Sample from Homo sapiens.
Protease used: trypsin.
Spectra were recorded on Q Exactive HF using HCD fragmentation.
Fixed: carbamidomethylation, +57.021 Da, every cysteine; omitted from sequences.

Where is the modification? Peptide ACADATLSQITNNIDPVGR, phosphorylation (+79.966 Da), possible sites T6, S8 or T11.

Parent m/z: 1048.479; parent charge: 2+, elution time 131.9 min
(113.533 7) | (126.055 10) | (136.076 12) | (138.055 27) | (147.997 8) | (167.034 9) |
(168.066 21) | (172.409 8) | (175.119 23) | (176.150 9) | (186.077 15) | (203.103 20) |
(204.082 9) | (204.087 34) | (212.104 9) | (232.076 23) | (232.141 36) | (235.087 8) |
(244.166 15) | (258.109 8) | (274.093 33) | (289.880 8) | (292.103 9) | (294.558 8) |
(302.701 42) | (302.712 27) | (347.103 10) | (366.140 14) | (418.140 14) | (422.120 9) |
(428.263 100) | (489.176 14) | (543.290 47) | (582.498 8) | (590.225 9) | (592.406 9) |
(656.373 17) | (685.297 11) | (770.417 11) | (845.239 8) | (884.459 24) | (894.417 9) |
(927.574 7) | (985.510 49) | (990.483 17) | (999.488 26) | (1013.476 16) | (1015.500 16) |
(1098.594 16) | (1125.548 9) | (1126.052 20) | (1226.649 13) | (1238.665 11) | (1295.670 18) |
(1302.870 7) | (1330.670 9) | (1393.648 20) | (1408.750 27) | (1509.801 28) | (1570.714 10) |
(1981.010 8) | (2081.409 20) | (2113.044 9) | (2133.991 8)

The answer is S8, corresponding to ACADATLS(ph)QITNNIDPVGR. Judged by b6 at 590.225 and y12 at 1393.648, the fit is to S8 and not to T6. Judged by y9 at 985.510, y10 at 1098.594 and y11 at 1226.649, the fit is to S8 and not to T11.

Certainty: confident, 98%
Peaks accounted for: 175.12 = y1 | 204.08 = a2 | 232.08 = b2 | 232.14 = y2 | 258.11 = internal ADA | 347.10 = internal CAD | 418.14 = b4 | 428.26 = y4 | 489.18 = b5 | 543.29 = y5 | 590.23 = b6 | 656.37 = y6 | 685.30 = b7-H2O | 770.42 = y7 | 884.46 = y8 | 985.51 = y9 | 999.49 = precursor-H3PO4(2+) | 1013.48 = b10-H3PO4 | 1098.59 = y10 | 1226.65 = y11 | 1295.67 = y12-H3PO4 | 1393.65 = y12 | 1408.75 = y13-H3PO4 | 1509.80 = y14-H3PO4 | 1570.71 = b15-H3PO4